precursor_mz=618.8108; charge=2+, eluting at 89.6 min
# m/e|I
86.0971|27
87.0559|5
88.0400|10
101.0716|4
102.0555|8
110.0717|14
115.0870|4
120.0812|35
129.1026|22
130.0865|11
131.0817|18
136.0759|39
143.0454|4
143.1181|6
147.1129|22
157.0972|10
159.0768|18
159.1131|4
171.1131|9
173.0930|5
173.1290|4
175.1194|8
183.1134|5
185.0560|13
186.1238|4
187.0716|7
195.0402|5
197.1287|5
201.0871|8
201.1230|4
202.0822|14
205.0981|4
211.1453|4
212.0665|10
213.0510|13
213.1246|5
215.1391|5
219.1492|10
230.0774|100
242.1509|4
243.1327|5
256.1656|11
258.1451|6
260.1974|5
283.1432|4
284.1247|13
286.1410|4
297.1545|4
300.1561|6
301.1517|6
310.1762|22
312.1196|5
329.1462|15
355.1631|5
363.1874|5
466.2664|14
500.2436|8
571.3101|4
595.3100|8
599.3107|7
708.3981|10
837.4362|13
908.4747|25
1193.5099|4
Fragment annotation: y1 +K = 147.1129, y2 +Y = 310.1762, y4 +GV = 466.2664, y5 +E = 595.3100, y6 +L = 708.3981, y7 +E = 837.4362, y8 +A = 908.4747, b2 +DN = 230.0774, b3 +V = 329.1462, y1-H2O = 129.1026, y1-NH3 = 130.0865, b2-H2O = 212.0665, b2-NH3 = 213.0510, b3-NH3 = 312.1196, a1 = 88.0400, a2 = 202.0822, a3 = 301.1517, VA-CO internal = 143.1181, GV internal = 157.0972, EG-CO internal = 159.0768, VA internal = 171.1131, AE-CO internal = 173.0930, EG internal = 187.0716, AE internal = 201.0871, EL-CO internal = 215.1391, EL internal = 243.1327, EGV internal = 286.1410, VAE internal = 300.1561, imm(L/I) = 86.0971, imm(N) = 87.0559, imm(E) = 102.0555, imm(Y) = 136.0759
Top hit: DNVAELEGVYK
Confidence: 99%
Chemical formula: C54H85N13O20 | Calculated monoisotopic mass: 1235.6034 Da | Share of listed intensity explained: 67% | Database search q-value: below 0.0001 | Protein match: Transmembrane GTPase fzo-1 (fzo-1, Q23424) | Residues: 56-66 | Taxon: Caenorhabditis elegans | Residues whose order the peaks leave open: D1-N2, G8-V9

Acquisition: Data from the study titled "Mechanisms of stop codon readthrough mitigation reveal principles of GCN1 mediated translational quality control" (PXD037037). Organisms in this study: Caenorhabditis elegans and Homo sapiens. Proteolysis was carried out with trypsin. Mass spectrometer: Q Exactive HF. Fragmentation method: HCD.